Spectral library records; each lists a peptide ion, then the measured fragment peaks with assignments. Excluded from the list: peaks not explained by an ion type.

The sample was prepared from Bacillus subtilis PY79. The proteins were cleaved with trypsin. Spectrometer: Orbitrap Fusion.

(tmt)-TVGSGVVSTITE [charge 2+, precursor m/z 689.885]
148.060 : 117 y1
187.144 : 67 internal-TI-CO
215.139 : 61 internal-TI
230.170 : 225 whole tag
231.097 : 54 y2-H2O
249.108 : 216 y2
331.218 : 94 b1
402.292 : 26 a2
430.287 : 101 b2
487.308 : 65 b3
556.330 : 24 b4-H2O
574.341 : 117 b4
603.370 : 40 a5
613.352 : 35 b5-H2O
631.362 : 809 b5
702.436 : 293 a6
712.420 : 24 b6-H2O
730.431 : 999 b6
801.505 : 35 a7
829.499 : 292 b7
898.521 : 133 b8-H2O
916.531 : 219 b8
989.584 : 38 a9
999.568 : 213 b9-H2O
1017.578 : 110 b9
Assignment confidence: very strong, 99%